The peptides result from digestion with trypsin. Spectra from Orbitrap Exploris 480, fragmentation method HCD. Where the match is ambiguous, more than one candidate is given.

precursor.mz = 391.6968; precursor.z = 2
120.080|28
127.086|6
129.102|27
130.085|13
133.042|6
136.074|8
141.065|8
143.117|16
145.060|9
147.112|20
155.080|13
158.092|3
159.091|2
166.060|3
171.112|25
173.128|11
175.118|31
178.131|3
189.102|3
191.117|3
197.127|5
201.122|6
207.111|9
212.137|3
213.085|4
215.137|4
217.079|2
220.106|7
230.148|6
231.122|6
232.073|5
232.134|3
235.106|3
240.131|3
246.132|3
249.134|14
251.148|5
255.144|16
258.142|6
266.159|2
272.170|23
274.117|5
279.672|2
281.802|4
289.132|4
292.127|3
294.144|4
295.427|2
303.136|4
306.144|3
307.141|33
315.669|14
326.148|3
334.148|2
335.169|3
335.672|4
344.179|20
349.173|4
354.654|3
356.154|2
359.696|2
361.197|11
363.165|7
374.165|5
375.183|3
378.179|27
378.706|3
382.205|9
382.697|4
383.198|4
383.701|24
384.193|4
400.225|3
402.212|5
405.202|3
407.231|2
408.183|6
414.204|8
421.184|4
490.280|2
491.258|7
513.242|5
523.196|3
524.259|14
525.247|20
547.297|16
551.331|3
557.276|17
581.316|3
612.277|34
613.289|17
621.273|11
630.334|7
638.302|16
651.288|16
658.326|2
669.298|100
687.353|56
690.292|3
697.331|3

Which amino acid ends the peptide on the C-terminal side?
K, that is, lysine.

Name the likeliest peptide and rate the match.
1. LGSFAC[+57.0215]K | 0.99

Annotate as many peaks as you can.
y1+ +K (147.112); y2+ +C[+57.0215] (307.141); y3+ +A (378.179); y4+ +F (525.247); y5+ +S (612.277); y6+ +G (669.298); b2+ +LG (171.112); b3+ +S (258.142); y1-H2O+ (129.102); y1-NH3+ (130.085); y2-H2O+ (289.132); y6-H2O+ (651.288); y6-H2O++ (326.148); b3-H2O+ (240.131); a2+ (143.117); a3+ (230.148); internal GSF-H2O (274.117); internal GSF (292.127); internal SFA (306.144); internal GSFA (363.165); F immonium (120.080); C(cam) immonium (133.042)

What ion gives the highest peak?
That's y6+ at m/z 669.298, in other words the last 6 residues (GSFACK), charge 1+.

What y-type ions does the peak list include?
y1, y2, y3, y4, y5 and y6.

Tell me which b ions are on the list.
b2 and b3.